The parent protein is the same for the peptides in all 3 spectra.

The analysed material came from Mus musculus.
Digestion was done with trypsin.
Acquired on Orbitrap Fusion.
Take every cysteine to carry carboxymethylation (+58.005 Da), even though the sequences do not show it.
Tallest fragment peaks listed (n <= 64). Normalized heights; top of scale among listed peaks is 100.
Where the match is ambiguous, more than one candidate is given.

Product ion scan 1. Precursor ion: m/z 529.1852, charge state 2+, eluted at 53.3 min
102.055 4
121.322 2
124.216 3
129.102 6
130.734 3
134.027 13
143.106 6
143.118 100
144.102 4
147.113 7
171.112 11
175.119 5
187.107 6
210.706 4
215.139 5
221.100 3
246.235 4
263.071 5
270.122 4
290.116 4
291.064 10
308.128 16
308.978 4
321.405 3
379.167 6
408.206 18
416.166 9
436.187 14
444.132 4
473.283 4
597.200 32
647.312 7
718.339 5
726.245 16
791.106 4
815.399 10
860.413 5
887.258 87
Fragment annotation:
147.113,y1 +K
308.128,y2 +C
379.167,y3 +A
436.187,y4 +G
597.200,y5 +C
726.245,y6 +E
887.258,y7 +C
444.132,y7++
171.112,b2 +GI
129.102,y1-H2O
290.116,y2-H2O
143.118,a2
263.071,int CE-CO
291.064,int CE
102.055,immonium E
Sequence: GICECGACK
Assignment confidence: 0.99
Next best: none close

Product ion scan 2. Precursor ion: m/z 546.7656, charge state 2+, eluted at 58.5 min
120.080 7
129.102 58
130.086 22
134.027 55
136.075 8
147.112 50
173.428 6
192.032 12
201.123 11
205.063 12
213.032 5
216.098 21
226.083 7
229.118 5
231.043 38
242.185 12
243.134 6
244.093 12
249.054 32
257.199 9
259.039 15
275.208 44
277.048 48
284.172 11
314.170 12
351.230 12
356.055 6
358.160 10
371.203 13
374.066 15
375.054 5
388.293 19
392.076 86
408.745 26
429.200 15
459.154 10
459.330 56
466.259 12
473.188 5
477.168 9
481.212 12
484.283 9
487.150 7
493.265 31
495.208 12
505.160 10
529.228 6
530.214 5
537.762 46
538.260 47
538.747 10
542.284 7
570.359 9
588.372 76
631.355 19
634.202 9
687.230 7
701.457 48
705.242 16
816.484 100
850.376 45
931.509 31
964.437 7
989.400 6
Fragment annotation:
147.112,y1 +K
275.208,y2 +K
388.293,y3 +L
459.330,y4 +A
588.372,y5 +E
701.457,y6 +L
351.230,y6++
816.484,y7 +D
408.745,y7++
931.509,y8 +D
466.259,y8++
277.048,b2 +CD
392.076,b3 +D
505.160,b4 +L
634.202,b5 +E
705.242,b6 +A
129.102,y1-H2O
130.086,y1-NH3
257.199,y2-H2O
570.359,y5-H2O
259.039,b2-H2O
374.066,b3-H2O
487.150,b4-H2O
687.230,b6-H2O
134.027,a1
249.054,a2
477.168,a4
537.762,prec-H2O++
201.123,int DL-CO
229.118,int DL
242.185,int LK
243.134,int LE
314.170,int LEA
358.160,int DLE
429.200,int DLEA
473.188,int DDLE
538.260,prec-H2O++ isotope
Sequence: CDDLEALKK
Assignment confidence: 0.99
Next best: none close

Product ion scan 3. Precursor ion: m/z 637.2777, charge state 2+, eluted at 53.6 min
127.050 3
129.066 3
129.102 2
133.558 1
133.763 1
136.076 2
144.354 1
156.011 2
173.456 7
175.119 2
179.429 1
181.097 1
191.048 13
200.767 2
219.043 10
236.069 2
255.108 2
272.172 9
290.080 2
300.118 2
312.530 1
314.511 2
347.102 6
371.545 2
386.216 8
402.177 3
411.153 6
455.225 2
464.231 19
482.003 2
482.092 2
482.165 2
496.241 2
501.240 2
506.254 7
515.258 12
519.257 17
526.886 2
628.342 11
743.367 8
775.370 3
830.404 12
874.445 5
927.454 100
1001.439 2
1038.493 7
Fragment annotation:
175.119,y1 +R
272.172,y2 +P
386.216,y3 +N
515.258,y4 +E
628.342,y5 +I
743.367,y6 +D
830.404,y7 +S
927.454,y8 +P
464.231,y8++
219.043,b2 +GC
347.102,b3 +Q
455.225,y8-H2O++
1038.493,y9-NH3
519.257,y9-H2O++
191.048,a2
290.080,int CQ
300.118,int PSD
Sequence: GCQPSDIENPR
Assignment confidence: 0.99
Next best: none close

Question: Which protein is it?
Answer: Integrin beta-1 (Itgb1, P09055).

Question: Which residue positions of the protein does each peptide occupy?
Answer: CDDLEALKK (64-72), GCQPSDIENPR (74-84), GICECGACK (611-619).

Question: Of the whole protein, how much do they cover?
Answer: The peptides include 29 of the 798 residues of the protein (4%).